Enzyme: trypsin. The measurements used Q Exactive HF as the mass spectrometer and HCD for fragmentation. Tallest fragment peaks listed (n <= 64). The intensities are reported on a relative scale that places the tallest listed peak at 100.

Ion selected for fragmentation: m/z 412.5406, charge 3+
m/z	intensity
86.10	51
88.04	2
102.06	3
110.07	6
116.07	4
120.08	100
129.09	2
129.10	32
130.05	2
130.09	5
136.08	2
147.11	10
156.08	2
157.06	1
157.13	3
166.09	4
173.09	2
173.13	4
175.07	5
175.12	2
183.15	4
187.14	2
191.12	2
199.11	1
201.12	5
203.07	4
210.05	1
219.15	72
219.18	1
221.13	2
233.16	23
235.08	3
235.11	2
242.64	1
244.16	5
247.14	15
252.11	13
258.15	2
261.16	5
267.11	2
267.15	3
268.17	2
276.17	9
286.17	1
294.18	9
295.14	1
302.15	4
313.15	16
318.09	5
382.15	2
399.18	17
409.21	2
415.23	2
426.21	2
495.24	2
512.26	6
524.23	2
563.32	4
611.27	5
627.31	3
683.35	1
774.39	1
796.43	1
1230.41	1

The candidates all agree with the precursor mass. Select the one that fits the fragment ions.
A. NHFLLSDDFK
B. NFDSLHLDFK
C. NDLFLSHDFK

A, i.e. NHFLLSDDFK.

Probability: 99%
Marked peaks: 147.11 (y1) | 294.18 (y2) | 409.21 (y3) | 524.23 (y4) | 611.27 (y5) | 252.11 (b2) | 399.18 (b3) | 512.26 (b4) | 129.10 (y1-18) | 130.09 (y1-17) | 276.17 (y2-18) | 235.08 (b2-17) | 382.15 (b3-17) | 495.24 (b4-17) | 173.13 (int. LS-28) | 175.07 (int. SD-28) | 201.12 (int. LS) | 203.07 (int. SD) | 233.16 (int. FL-28) | 261.16 (int. FL) | 318.09 (int. SDD) | 86.10 (imm L/I) | 88.04 (imm D) | 110.07 (imm H) | 120.08 (imm F)